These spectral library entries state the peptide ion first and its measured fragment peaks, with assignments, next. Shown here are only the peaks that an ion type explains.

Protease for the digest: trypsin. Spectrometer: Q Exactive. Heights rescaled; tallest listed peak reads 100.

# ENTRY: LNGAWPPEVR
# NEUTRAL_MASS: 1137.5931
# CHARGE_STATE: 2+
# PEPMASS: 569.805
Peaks
[911.465, 18] y8
[783.409, 26] y6
[597.334, 100] y5
[500.278, 9] y4
[299.172, 6] y5²⁺
[285.155, 20] b3
[274.186, 17] y2
[228.133, 9] b2
[175.119, 6] y1
[172.071, 5] int NG
[159.091, 16] imm W
$$$$
Posterior probability: 0.99

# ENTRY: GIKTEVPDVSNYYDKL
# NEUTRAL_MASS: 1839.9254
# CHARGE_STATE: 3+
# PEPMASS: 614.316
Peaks
[902.424, 25] y7
[840.448, 35] b8
[815.393, 14] y6
[701.352, 21] y5
[628.366, 78] b6
[610.355, 19] b6-H2O
[538.287, 31] y4
[529.297, 38] b5
[511.288, 16] b5-H2O
[458.261, 39] int KTEV
[442.160, 15] int YYD
[407.193, 12] int YDK
[400.258, 11] b4
[375.224, 33] y3
[365.145, 26] int SNY
[330.165, 19] int TEV
[312.155, 30] int VPD
[260.197, 52] y2
[171.113, 17] b2
[143.118, 42] a2
[136.076, 100] imm Y
$$$$
Posterior probability: 0.99

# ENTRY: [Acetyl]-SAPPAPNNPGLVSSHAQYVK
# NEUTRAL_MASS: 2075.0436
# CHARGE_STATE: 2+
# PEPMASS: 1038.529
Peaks
[1610.832, 20] y15
[1399.739, 7] y13
[1285.691, 49] y12
[1268.656, 7] y12-NH3
[1188.640, 8] y11
[1139.585, 9] b12-H2O
[1040.517, 11] b11-H2O
[1018.532, 16] y9
[938.492, 43] y18²⁺
[929.978, 8] y18-NH3²⁺
[919.463, 31] y8
[832.434, 10] y7
[805.918, 8] y15²⁺
[773.362, 11] b8-H2O
[745.397, 14] y6
[608.342, 16] y5
[593.305, 7] int PNNPGL
[591.288, 30] int PPAPNN
[537.302, 11] y4
[520.280, 8] y4-NH3
[409.245, 14] y3
[395.193, 35] b4
[363.164, 7] int AQY
[326.146, 35] int PNN
[298.140, 48] b3
[266.150, 100] int APP
[246.181, 8] y2
[212.103, 24] int PN
[195.113, 23] int PP
[183.077, 12] b2-H2O
[169.097, 15] int AP
[147.113, 13] y1
[141.102, 10] int AP-CO
[136.076, 12] imm Y
[129.102, 16] y1-H2O
$$$$
Posterior probability: 0.99

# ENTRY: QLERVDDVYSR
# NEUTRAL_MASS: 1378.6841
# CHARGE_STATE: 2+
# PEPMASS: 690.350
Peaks
[1205.581, 4] b10
[1177.583, 3] a10
[1121.519, 9] y9-NH3
[1118.546, 6] b9
[1101.527, 4] b9-NH3
[992.480, 6] y8-NH3
[955.485, 15] b8
[937.470, 4] b8-H2O
[856.416, 72] b7
[853.405, 19] y7
[839.392, 23] b7-NH3
[838.405, 16] b7-H2O
[754.335, 25] y6
[741.388, 26] b6
[724.367, 7] b6-NH3
[723.379, 8] b6-H2O
[681.841, 64] precursor-NH3²⁺
[681.344, 59] precursor-H2O²⁺
[639.310, 40] y5
[527.292, 7] b4
[524.283, 100] y4
[510.272, 5] b4-NH3
[506.271, 6] y4-H2O
[505.257, 18] y8²⁺
[496.745, 3] y8-NH3²⁺
[486.231, 4] int RVDD
[425.214, 13] y3
[419.708, 6] b7-H2O²⁺
[408.187, 12] y3-NH3
[371.195, 4] b3
[354.170, 6] b3-NH3
[353.183, 4] b3-H2O
[330.129, 4] int VDD
[262.151, 10] y2
[245.124, 24] y2-NH3
[242.150, 6] b2
[225.123, 7] b2-NH3
[224.139, 9] b2-H2O
[214.155, 20] a2
[175.119, 48] y1
[158.092, 15] y1-NH3
[136.076, 34] imm Y
$$$$
Posterior probability: 0.99

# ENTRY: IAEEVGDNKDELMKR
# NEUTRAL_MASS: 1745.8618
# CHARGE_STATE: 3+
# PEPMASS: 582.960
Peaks
[1205.599, 28] y10
[1033.541, 24] y8
[1016.534, 8] y8-NH3
[919.499, 20] y7
[817.396, 22] y14²⁺
[791.410, 52] y6
[773.373, 14] y13-NH3²⁺
[676.383, 40] y5
[652.843, 24] y11²⁺
[603.296, 37] y10²⁺
[594.791, 8] y10-NH3²⁺
[547.337, 18] y4
[517.271, 32] y8²⁺
[434.252, 15] y3
[330.130, 28] int AEE
[272.124, 14] int VGD
[185.129, 50] b2
[175.119, 100] y1
[158.093, 7] y1-NH3
[157.134, 64] a2
$$$$
Posterior probability: 0.99

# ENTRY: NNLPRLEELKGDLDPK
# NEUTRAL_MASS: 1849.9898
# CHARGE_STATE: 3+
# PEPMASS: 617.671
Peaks
[1079.595, 13] b9
[966.506, 18] b8
[837.448, 7] b7
[804.419, 10] b14²⁺
[690.367, 8] b12²⁺
[342.177, 7] b3
[244.165, 100] y2
[229.093, 26] b2
[226.155, 16] y2-H2O
[212.067, 9] b2-NH3
[147.113, 16] y1
[129.102, 46] y1-H2O
$$$$
Posterior probability: 0.99